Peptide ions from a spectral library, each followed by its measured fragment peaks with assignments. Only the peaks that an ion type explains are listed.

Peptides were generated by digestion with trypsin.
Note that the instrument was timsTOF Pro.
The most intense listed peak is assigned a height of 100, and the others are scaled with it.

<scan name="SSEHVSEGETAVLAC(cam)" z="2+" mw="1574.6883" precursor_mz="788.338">
<peak_mz>250.083 363.164 462.238 522.213 540.246 548.729 557.726 607.263 634.321 663.814 756.311 1114.455 1213.526 1326.598</peak_mz>
<abundance>26.39 27.15 19.30 21.34 22.11 26.30 76.71 34.54 13.00 20.36 14.64 36.67 100.00 19.20</abundance>
<ann>"y2" "y3" "y4" "b10^2" "b5" "b11-18^2" "b11^2" "b12^2" "y6" "b13^2" "b7" "b11" "b12" "b13"</ann>
</scan>
Posterior probability: 99%

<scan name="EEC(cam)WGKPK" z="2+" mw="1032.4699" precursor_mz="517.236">
<peak_mz>401.107 411.267 419.117 429.275 615.353 775.380 904.424 905.434</peak_mz>
<abundance>21.21 21.89 23.92 59.74 80.36 100.00 20.26 20.40</abundance>
<ann>"b3-18" "y4-18" "b3" "y4" "y5" "y6" "y7" "y7+i"</ann>
</scan>
Posterior probability: 98%